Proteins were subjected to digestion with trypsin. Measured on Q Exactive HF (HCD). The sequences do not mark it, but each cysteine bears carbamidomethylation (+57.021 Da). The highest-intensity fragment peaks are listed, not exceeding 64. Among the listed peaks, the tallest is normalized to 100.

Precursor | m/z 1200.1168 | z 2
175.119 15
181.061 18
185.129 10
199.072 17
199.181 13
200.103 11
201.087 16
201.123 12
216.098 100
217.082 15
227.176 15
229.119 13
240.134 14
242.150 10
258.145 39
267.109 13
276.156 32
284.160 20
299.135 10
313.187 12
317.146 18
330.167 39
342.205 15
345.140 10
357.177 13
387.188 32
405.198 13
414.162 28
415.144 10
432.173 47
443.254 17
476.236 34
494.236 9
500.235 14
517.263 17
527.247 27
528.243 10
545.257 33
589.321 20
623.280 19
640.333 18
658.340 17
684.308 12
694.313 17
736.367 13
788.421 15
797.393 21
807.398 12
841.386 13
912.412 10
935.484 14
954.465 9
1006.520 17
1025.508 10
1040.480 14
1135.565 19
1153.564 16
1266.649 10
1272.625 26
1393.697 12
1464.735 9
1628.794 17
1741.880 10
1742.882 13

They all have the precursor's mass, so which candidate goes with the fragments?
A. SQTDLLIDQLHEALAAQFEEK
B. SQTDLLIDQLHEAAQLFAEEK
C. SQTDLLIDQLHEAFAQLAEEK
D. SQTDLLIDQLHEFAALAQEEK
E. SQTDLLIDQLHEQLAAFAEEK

C, namely SQTDLLIDQLHEAFAQLAEEK. Matched b and y ions stand at 15 for A, 16 for B, 18 for C, 14 for D and 14 for E.

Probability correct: 0.99
Interpreted peaks: 216.098 [b2], 432.173 [b4], 330.167 [internal-TDL], 258.145 [y2-H2O], 476.236 [y4], 545.257 [b5], 387.188 [y3-H2O], 276.156 [y2], 414.162 [b4-H2O], 527.247 [b5-H2O], 1272.625 [y11], 797.393 [b14-H2O^2], 589.321 [y5], 1135.565 [y10], 640.333 [b6-H2O], 317.146 [b3], 1628.794 [y14], 517.263 [a5], 658.340 [b6], 1006.520 [y9], 199.072 [b2-NH3], 201.087 [internal-EA], 217.082 [internal-TD], 788.421 [y7], 227.176 [internal-LL], 342.205 [internal-DLL], 935.484 [y8], 405.198 [y3], 199.181 [internal-LL-CO], 267.109 [internal-HE], 1742.882 [y15 isotope], 357.177 [internal-IDQ], 229.119 [internal-DL], 201.123 [internal-DL-CO], 313.187 [internal-AQL], 1393.697 [b12], 200.103 [internal-AQ], 1741.880 [y15], 415.144 [b4-NH3], 299.135 [b3-H2O], 345.140 [internal-QTD], 185.129 [internal-LA], 242.150 [internal-QL], 1464.735 [b13], 494.236 [internal-DQLH]